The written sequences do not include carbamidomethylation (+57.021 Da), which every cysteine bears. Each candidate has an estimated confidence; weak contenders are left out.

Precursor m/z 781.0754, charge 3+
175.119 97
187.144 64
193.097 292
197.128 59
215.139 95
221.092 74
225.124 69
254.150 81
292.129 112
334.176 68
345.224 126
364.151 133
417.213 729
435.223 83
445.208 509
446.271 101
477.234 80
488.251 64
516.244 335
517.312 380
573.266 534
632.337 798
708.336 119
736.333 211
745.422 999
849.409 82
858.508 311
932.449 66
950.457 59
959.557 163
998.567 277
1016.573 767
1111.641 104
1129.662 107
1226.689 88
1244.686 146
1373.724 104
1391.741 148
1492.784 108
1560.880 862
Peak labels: {"y1": 175.12, "y3": 345.22, "y4": 446.27, "y5": 517.31, "y6": 632.34, "y7": 745.42, "y8": 858.51, "y9": 959.56, "y10": 1016.57, "y11": 1129.66, "y12": 1244.69, "y13": 1391.74, "y14": 1492.78, "b2": 225.12, "b4": 445.21, "b5": 516.24, "b6": 573.27, "b7": 736.33, "b8": 849.41, "b9": 950.46, "y10-H2O": 998.57, "y11-H2O": 1111.64, "y12-H2O": 1226.69, "y13-H2O": 1373.72, "b9-H2O": 932.45, "a2": 197.13, "a3": 254.15, "a4": 417.21, "a5": 488.25, "a7": 708.34, "int. LT-CO": 187.14, "int. GY-CO": 193.10, "int. LT": 215.14, "int. GY": 221.09, "int. GYA": 292.13, "int. LGY": 334.18, "int. TFD": 364.15, "int. GYLT": 435.22, "int. LTFD": 477.23}
Peptide matches: {"(-17.03)-QLGYAGYLTFDLGTLLDATGIR": 0.99}
Mods: cyclisation to pyroglutamate on the N-terminus | Precursor mass error: +1.8 ppm | Bonds covered: 18 of 21 | From protein: Uncharacterized protein (SMACR_03438, A0A8S8ZQ99) | Location: 103-124 | Organism: Sordaria macrospora | Precursor neutral mass: 2340.204 Da | Residues whose order the peaks leave open: Q1-L2, G3-Y4, G20-I21

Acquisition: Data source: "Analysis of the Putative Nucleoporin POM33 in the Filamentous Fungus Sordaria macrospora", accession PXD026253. The sample material stems from Sordaria macrospora. Experimental condition: material: mycelium; medium: biomalt maize medium (BMM), liquid; time: 3 days growth; extract: anti-TagRFP-T pulldown, in-gel tryptic digest. The protease used was trypsin. Data were collected on Q Exactive HF. The software merged each recognised isotope cluster into one peak at charge 1.